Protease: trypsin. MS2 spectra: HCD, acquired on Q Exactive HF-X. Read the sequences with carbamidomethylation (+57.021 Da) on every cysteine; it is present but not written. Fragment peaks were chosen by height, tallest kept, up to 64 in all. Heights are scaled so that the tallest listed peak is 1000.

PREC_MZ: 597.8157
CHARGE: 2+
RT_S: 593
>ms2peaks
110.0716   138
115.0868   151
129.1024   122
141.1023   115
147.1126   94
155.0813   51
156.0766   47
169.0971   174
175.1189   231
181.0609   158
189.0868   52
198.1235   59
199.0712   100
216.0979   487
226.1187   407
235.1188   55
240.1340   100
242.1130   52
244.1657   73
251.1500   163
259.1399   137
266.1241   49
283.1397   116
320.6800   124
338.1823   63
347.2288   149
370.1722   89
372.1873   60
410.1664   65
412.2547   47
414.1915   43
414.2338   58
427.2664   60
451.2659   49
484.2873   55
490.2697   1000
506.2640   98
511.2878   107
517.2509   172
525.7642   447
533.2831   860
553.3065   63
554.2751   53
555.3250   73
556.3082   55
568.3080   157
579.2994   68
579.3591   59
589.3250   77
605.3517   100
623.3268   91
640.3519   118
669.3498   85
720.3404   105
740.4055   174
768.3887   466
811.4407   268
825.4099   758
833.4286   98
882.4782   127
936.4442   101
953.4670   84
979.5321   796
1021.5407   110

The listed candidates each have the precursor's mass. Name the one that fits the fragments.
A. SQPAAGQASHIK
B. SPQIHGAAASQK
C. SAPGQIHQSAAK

Option A.

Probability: 99%
Assigned peaks:
490.2697  y10 2+
979.5321  y10
216.0979  b2
811.4407  y8
740.4055  y7
110.0716  imm H
882.4782  y9
129.1024  y1-H2O
199.0712  b2-NH3
240.1340  int. PAA
147.1126  y1
555.3250  y5
338.1823  int. SHI
484.2873  y4